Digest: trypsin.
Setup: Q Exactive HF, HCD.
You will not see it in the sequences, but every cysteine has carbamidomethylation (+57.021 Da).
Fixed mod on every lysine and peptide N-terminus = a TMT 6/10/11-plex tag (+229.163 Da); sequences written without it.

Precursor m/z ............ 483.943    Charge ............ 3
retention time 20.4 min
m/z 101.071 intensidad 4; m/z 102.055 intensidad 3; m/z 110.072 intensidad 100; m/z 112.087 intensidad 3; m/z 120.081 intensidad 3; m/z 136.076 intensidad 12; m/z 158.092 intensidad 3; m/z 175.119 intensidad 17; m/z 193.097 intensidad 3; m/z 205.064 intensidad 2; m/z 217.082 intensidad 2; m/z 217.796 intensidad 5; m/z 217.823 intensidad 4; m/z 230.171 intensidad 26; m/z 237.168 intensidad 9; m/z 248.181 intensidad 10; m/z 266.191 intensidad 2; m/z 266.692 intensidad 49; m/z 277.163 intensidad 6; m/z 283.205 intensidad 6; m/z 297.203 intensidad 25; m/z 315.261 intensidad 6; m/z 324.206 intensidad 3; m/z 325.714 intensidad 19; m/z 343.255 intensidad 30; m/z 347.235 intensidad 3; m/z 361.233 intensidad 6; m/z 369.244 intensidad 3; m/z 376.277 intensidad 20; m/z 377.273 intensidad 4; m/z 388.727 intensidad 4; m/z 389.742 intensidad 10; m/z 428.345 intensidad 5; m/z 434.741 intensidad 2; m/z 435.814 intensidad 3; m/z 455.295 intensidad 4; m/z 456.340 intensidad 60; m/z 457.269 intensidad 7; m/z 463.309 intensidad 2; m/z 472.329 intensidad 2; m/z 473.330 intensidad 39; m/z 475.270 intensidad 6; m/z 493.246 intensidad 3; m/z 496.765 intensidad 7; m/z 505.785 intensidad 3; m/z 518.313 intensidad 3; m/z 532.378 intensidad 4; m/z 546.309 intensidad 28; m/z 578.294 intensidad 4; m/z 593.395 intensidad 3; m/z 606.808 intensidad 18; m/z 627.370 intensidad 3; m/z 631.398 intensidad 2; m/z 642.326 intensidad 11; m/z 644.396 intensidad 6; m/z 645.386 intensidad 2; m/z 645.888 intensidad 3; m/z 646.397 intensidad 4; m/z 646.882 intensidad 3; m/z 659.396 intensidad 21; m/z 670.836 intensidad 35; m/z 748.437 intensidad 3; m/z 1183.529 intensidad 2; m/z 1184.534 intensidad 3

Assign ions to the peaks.
376.277 (y1 +K); 473.330 (y2 +P); 237.168 (y2 2+); 644.396 (y4 +GN); 475.270 (b3 +SAS); 546.309 (b4 +A); 659.396 (b5 +I); 627.370 (y4-NH3); 518.313 (a4); 631.398 (a5); 230.171 (whole tag)

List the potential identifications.
SASAIM(+15.99)GNPK
ID confidence: near certain, 99%

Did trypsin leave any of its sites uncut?
There are none.

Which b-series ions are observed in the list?
b3, b4 and b5.